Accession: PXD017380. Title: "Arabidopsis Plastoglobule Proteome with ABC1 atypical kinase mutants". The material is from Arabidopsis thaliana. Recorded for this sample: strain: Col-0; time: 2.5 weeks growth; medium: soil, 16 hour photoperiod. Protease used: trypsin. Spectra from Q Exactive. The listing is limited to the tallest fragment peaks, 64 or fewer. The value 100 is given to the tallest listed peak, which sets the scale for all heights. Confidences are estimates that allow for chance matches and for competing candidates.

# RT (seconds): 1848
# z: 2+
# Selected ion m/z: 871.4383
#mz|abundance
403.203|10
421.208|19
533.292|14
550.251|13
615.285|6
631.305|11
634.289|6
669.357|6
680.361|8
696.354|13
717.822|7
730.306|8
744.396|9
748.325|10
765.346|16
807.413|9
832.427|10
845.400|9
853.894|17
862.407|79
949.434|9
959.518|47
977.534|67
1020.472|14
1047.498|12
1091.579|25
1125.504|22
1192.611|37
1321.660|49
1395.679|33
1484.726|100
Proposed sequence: EKYETNP[Oxidation]ALYGELAK - doubtful, 25%; something else - leaning, 75%
Observed mass: 1740.862 Da
Ions assigned: 1484.726 = y13, 977.534 = y9, 1321.660 = y12, 959.518 = y9-H2O, 1192.611 = y11, 1091.579 = y10, 421.208 = b3, 765.346 = b6, 550.251 = b4, 403.203 = b3-H2O, 748.325 = b6-NH3, 949.434 = b8, 680.361 = y6